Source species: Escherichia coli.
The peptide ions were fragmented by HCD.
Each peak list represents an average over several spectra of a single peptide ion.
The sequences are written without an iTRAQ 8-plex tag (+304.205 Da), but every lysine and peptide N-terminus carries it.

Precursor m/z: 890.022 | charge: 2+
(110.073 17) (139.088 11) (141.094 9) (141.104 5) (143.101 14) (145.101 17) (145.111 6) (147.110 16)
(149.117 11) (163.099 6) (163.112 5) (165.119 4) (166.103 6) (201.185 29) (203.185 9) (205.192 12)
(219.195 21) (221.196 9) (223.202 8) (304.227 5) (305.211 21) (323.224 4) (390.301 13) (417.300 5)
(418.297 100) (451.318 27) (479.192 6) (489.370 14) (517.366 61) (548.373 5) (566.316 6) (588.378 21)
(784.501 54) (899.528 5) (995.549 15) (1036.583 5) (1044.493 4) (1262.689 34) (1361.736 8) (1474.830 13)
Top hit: LVPEHDPVHK [confident]
Modifications: only the fixed ones
Theoretical neutral mass: 1778.0300 Da
Bond coverage: 7 of 9
From protein: ATP-dependent zinc metalloprotease FtsH (ftsH, P0AAI3)
Taxon: Escherichia coli
Residues whose order the peaks leave open: P3-E4, P7-V8
Peak annotations: 451.318: y1, 588.378: y2, 784.501: y4, 899.528: y5, 1036.583: y6, 1262.689: y8, 418.297: b1, 517.366: b2, 995.549: b6, 390.301: a1, 489.370: a2, 479.192: internal-PEHD, 110.073: imm(H), 305.211: tag ion